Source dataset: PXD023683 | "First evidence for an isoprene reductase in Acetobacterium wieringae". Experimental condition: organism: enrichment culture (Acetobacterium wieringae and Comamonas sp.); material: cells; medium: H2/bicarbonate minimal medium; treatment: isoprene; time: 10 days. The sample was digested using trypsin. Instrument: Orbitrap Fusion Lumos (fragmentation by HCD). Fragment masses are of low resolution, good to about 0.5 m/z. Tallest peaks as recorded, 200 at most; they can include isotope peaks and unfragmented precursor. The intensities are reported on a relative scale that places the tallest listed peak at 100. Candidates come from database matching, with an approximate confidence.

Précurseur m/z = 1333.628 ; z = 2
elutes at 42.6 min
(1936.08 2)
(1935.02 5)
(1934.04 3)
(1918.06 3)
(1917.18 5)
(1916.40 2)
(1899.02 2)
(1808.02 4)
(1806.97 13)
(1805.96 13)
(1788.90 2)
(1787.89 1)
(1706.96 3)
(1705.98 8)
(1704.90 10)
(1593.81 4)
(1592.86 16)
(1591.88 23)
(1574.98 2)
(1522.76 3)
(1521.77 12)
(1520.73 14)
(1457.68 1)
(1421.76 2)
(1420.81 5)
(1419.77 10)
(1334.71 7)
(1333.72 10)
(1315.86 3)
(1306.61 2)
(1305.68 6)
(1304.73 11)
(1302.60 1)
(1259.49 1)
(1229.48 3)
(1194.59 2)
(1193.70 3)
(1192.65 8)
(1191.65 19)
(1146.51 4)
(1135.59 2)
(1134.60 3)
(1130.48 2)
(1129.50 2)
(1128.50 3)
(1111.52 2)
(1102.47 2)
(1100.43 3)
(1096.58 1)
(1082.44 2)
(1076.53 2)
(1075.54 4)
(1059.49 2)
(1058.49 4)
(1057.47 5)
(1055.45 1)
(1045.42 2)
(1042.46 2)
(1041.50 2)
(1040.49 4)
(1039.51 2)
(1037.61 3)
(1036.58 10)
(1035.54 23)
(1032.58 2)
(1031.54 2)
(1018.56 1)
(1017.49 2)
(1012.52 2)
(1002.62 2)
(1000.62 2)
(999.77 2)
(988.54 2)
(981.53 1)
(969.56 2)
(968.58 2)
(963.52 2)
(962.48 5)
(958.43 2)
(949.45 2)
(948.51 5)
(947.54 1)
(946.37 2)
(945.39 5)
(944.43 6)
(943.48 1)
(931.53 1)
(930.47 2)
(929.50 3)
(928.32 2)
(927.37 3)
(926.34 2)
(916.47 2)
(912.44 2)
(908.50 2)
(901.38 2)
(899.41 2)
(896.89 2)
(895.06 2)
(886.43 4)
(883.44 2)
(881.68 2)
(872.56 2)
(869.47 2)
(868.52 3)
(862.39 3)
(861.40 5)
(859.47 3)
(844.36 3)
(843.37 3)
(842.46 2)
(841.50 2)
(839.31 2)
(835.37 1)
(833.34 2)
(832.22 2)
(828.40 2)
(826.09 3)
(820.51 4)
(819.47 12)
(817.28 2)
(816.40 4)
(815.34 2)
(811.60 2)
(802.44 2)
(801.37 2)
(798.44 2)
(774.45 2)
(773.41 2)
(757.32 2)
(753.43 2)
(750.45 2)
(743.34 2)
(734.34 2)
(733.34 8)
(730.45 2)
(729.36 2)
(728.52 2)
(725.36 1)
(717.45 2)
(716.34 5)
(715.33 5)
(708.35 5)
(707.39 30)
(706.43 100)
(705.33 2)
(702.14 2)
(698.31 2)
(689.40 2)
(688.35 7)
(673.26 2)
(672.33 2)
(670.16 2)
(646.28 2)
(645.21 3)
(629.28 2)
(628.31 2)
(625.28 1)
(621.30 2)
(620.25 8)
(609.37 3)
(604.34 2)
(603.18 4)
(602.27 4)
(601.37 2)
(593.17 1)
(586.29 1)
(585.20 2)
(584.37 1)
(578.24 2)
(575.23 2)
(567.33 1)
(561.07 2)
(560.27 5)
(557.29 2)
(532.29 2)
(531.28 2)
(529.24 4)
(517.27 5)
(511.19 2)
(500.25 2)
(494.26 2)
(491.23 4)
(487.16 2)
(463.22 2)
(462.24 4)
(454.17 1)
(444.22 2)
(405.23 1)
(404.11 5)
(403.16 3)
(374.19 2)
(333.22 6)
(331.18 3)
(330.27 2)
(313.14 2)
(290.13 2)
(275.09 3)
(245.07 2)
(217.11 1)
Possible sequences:
* SENC[Carbamidomethyl]ELQTLATDLGVSEIPFEGEK [99%]
Matched intensity: 59% | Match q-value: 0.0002 | Order taken from the database: S1-N3, G22-K24
Peak labels: 331.18: b(3), 333.22: y(3), 444.22: y(4)-H2O, 462.24: y(4), 491.23: b(4), 602.27: b(5)-H2O, 609.37: y(5), 620.25: b(5), 621.30: b(5) 13C, 688.35: y(6)-H2O, 706.43: y(6), 707.39: y(6) 13C, 715.33: b(6)-H2O, 716.34: b(6)-NH3, 717.45: b(6)-NH3 13C, 733.34: b(6), 734.34: b(6) 13C, 801.37: y(7)-H2O, 819.47: y(7), 820.51: y(7) 13C, 843.37: b(7)-H2O, 844.36: b(7)-NH3, 861.40: b(7), 862.39: b(7) 13C, 944.43: b(8)-H2O, 948.51: y(8), 949.45: y(8) 13C, 962.48: b(8), 963.52: b(8) 13C, 1035.54: y(9), 1036.58: y(9) 13C, 1057.47: b(9)-H2O, 1075.54: b(9), 1076.53: b(9) 13C, 1128.50: b(10)-H2O, 1134.60: y(10), 1135.59: y(10) 13C, 1146.51: b(10), 1191.65: y(11), 1192.65: y(11) 13C, 1304.73: y(12), 1305.68: y(12) 13C, 1419.77: y(13), 1420.81: y(13) 13C, 1520.73: y(14), 1521.77: y(14) 13C, 1591.88: y(15), 1592.86: y(15) 13C, 1704.90: y(16), 1705.98: y(16) 13C, 1805.96: y(17), 1806.97: y(17) 13C, 1934.04: y(18)